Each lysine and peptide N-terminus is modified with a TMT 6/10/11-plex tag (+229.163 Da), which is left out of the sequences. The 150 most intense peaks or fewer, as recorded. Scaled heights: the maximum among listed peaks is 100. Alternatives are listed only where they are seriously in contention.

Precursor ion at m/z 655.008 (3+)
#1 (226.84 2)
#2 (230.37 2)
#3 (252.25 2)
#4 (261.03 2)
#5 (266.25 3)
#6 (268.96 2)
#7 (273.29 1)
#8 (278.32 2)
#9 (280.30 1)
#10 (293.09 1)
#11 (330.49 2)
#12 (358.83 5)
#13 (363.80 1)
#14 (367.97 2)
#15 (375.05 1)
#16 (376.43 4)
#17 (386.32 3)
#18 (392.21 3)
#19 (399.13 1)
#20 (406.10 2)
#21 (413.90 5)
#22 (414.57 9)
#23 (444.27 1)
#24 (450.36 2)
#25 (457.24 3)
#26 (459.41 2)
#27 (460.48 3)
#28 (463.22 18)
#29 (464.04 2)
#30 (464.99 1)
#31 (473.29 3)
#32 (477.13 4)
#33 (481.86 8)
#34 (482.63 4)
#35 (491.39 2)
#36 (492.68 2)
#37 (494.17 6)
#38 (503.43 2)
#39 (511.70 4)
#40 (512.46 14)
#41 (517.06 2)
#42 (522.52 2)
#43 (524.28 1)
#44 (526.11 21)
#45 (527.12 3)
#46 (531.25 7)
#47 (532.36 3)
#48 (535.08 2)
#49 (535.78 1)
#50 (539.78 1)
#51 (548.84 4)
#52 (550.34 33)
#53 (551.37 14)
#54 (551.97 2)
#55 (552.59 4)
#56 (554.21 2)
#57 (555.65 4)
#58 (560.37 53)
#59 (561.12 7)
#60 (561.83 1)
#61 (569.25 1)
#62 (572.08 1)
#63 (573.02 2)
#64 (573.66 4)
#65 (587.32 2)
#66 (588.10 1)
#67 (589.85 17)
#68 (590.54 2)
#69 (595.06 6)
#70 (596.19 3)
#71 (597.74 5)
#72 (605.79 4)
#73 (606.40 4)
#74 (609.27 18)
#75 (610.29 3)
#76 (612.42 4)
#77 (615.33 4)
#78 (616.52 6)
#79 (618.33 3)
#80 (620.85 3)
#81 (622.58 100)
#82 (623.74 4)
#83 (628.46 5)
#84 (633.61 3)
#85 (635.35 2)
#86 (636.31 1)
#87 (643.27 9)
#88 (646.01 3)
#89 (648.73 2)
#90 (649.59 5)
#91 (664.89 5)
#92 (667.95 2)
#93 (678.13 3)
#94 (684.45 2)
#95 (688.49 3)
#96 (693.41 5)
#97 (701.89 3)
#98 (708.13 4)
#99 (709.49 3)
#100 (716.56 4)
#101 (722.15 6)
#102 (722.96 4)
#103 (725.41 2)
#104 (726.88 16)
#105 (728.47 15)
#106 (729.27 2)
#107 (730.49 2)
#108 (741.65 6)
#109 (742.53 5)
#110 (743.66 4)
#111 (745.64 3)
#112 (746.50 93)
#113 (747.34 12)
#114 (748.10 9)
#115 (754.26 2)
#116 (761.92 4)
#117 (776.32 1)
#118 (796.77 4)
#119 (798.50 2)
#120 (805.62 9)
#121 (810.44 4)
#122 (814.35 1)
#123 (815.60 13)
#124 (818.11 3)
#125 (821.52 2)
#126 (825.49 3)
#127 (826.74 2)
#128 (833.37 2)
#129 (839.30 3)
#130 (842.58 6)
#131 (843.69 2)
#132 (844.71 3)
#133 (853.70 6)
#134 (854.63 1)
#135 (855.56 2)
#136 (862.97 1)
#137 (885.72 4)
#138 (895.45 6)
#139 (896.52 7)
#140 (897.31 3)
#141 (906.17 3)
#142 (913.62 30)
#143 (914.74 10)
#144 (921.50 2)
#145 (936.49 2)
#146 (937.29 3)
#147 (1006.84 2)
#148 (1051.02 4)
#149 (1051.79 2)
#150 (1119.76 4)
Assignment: QEQINAHS(+79.97)PVSSK - 99%
Modified residues: phosphorylation on S8
Molecular formula: C75[13C]8H138N21[15N]2O29P
Theoretical neutral mass: 1961.9978 Da
Explained intensity: 48%
Peak identities:
376.43: y1 +K
463.22: y2 +S
550.34: y3 +S
746.50: y5 +PV
615.33: b3 +QEQ
728.47: b4 +I
842.58: b5 +N
815.60: y6-H3PO4
512.46: y8-H3PO4++
560.37: b8-H3PO4++
701.89: b11-H3PO4++
526.11: b7++ or y7++
913.62: b6 or y6
622.58: prec-H3PO4+++
464.04: y2 M+1
551.37: y3 M+1
747.34: y5 M+1
843.69: b5 M+1

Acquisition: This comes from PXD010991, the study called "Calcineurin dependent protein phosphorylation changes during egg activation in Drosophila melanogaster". Taxon: Drosophila melanogaster. Conditions of this sample: material: mature oocytes and activated unfertilized eggs (mixed in TMT set); extract: global proteome (high-pH reversed-phase fractions combined); mixed conditions: control and calcineurin-perturbed germline, oocyte and activated egg. enzyme=trypsin. Instrument for these spectra: Orbitrap Fusion. The fragment scans are low resolution (about ±0.5 m/z).